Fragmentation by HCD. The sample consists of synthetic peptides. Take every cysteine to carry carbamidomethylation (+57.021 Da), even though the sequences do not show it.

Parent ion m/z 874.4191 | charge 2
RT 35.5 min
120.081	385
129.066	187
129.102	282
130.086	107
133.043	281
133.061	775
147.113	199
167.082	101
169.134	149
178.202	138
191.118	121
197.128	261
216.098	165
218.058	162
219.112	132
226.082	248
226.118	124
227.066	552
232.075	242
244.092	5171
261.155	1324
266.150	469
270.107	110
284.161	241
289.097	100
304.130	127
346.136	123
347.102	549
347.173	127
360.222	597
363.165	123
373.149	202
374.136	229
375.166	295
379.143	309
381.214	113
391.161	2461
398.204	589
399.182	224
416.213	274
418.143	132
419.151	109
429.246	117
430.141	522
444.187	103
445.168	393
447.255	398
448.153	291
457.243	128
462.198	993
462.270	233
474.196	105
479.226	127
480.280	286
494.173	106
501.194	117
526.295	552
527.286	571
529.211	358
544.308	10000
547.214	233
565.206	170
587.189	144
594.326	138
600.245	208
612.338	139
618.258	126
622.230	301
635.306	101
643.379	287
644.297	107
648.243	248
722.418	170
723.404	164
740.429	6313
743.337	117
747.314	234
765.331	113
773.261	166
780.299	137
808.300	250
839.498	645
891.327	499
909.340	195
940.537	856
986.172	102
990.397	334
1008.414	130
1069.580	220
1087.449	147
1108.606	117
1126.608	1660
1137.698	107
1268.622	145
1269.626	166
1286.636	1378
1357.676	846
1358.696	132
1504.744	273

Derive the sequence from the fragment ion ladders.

The precursor appears at m/z 874.4191 with charge 2+; its neutral mass is 1746.824 Da.

y ions read from the C-terminal end; the starting point is water plus a proton (19.018):
y1 147.113: +128.095 = K
y2 261.155: +114.042 = N
y3 360.222: +99.067 = V
y4 447.255: +87.033 = S
y5 544.308: +97.053 = P
y6 643.379: +99.071 = V
y7 740.429: +97.050 = P
y8 839.498: +99.069 = V
y9 940.537: +101.039 = T
y10 1069.580: +129.043 = E
y11 1126.608: +57.028 = G
y12 1286.636: +160.028 = C(+57.02)
y13 1357.676: +71.040 = A
y14 1504.744: +147.068 = F
MH+ exceeds the last y ion by 243.09, corresponding to a gap consistent with D + Q, or E + N, or G + W

b series (read from the N-terminus; start 1.007, a proton):
b2 244.092: +243.085 = a gap consistent with D + Q, or E + N, or G + W
b3 391.161: +147.069 = F
b4 462.198: +71.037 = A
b5 622.230: +160.032 = C(+57.02)
b? 808.300: +186.070 = a gap consistent with W, or A + D, or E + G
b? 909.340: +101.040 = T
b? 1008.414: +99.074 = V

Putting the steps together: (243.085 Da)FACGETVPVPSVNK. This is not a full sequence.

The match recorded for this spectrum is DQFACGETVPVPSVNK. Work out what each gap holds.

The gap of 243.085 is DQ, calculated 243.086.
The whole peptide comes to 1746.825 Da, against 1746.824 measured.

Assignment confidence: very strong
Explained peaks: 120.081 = immonium F, 129.102 = y1-H2O, 130.086 = y1-NH3, 133.043 = immonium C(cam), 147.113 = y1, 169.134 = int VP-CO, 191.118 = int FA-CO, 197.128 = int VP, 216.098 = a2, 218.058 = int CG, 219.112 = int FA, 226.082 = b2-H2O, 227.066 = b2-NH3, 232.075 = int AC, 244.092 = b2, 261.155 = y2, 266.150 = int VPS-H2O, 284.161 = int VPS, 289.097 = int ACG, 347.102 = int CGE, 347.173 = int QFA, 360.222 = y3, 363.165 = a3, 373.149 = b3-H2O, 374.136 = b3-NH3, 379.143 = int FAC, 381.214 = int PVPS, 391.161 = b3, 398.204 = int PSVN, 429.246 = y4-H2O, 444.187 = b4-H2O, 445.168 = b4-NH3, 447.255 = y4, 462.198 = b4, 480.280 = int PVPSV, 526.295 = y5-H2O, 527.286 = y5-NH3, 544.308 = y5, 594.326 = int PVPSVN, 622.230 = b5, 635.306 = y12-NH3^2+, 643.379 = y6, 722.418 = y7-H2O, 723.404 = y7-NH3, 740.429 = y7, 780.299 = a7, 808.300 = b7, 839.498 = y8, 891.327 = b8-H2O, 909.340 = b8, 940.537 = y9, 990.397 = b9-H2O, 1008.414 = b9, 1069.580 = y10, 1087.449 = b10-H2O, 1108.606 = y11-H2O, 1126.608 = y11, 1268.622 = y12-H2O, 1269.626 = y12-H2O isotope, 1286.636 = y12, 1357.676 = y13, 1504.744 = y14